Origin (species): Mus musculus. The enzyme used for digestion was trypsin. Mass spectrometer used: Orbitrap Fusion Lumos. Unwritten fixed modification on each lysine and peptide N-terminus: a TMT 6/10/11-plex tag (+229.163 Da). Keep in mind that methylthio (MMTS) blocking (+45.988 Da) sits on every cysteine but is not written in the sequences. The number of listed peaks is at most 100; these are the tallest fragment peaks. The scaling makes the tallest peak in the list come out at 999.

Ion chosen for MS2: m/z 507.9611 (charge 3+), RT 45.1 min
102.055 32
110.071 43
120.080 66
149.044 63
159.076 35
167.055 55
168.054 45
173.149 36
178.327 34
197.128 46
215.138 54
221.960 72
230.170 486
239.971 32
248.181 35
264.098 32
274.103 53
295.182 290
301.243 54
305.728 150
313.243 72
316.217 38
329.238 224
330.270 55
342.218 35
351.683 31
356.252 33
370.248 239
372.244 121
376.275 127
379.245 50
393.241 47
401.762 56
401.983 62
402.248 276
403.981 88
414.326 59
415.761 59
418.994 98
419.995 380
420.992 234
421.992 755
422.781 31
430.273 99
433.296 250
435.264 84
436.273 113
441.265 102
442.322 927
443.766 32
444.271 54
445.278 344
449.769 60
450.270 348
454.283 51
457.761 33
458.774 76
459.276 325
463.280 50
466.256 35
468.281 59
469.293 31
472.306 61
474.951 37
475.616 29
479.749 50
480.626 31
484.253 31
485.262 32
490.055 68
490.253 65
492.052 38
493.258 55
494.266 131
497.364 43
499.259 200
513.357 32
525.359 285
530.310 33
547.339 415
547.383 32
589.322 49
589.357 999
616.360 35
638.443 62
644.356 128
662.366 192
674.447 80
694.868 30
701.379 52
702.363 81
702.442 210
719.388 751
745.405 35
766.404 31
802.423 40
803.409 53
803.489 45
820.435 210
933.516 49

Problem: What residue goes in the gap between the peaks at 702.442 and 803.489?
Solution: Difference 101.047, in line with threonine (T) (residue mass 101.048).

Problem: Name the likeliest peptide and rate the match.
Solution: VIM(ox)ITGDNKG
Assignment confidence: 99%

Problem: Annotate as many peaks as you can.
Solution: {"tag ion": 230.17, "internal TGD": 274.10, "a1": 301.24, "b1": 329.24, "y5-NH3²⁺": 351.68, "a2": 414.33, "y2": 433.30, "b2": 442.32, "b3-CH4SO": 525.36, "y3-NH3": 530.31, "y3": 547.34, "b3": 589.36, "b4-CH4SO": 638.44, "y4-H2O": 644.36, "y4": 662.37, "a4": 674.45, "y5-H2O": 701.38, "y5-NH3": 702.36, "b4": 702.44, "y5": 719.39, "y6-H2O": 802.42, "y6-NH3": 803.41, "b5": 803.49, "y6": 820.44, "y7": 933.52}

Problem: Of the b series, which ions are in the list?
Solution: b1, b2, b3, b4 and b5.

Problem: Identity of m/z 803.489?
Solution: At m/z 803.489: b5, corresponding to the first 5 residues (VIMIT), charge 1+.